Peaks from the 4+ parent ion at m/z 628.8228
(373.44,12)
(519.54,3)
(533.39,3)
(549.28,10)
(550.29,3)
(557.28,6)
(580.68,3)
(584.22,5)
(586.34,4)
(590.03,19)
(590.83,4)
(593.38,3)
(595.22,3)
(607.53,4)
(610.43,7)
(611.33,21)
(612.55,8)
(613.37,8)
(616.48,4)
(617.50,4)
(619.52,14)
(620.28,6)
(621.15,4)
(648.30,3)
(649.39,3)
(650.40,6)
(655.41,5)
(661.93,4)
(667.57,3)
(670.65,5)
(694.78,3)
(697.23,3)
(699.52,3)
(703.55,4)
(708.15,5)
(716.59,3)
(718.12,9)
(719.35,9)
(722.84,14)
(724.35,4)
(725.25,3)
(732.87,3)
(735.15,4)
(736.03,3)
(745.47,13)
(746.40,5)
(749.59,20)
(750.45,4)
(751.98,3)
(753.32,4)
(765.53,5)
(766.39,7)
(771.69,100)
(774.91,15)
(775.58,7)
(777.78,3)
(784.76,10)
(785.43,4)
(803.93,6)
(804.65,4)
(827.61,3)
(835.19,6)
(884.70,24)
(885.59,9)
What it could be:
#1 TVM[+15.9949]GVVSDFILHHSEVPVTIC[+57.0215]R 0.98
Mods: oxidation on M3 and carbamidomethylation on C21; Chemical formula: C110H178N30O33S2; Calculated monoisotopic mass: 2511.2614 Da; Share of listed intensity explained: 39%; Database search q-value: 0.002; Precursor neutral mass: 2511.262 Da
Peak annotations: 549.28 -> y4+, 648.30 -> y5+, 745.47 -> y6+, 373.44 -> y6++, 771.69 -> y20+++, 884.70 -> b16++, 718.12 -> b13-H2O++, 590.03 -> b11++ or b16+++, 550.29 -> y4+ M+1, 746.40 -> y6+ M+1

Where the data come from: Origin (species): Magallana gigas. Conditions of this sample: material: gill mitochondria; extract: phosphoprotein-enriched mitochondrial proteins. Enzyme used for proteolysis: trypsin. Low-resolution MS/MS; allow 0.5 m/z on fragment masses.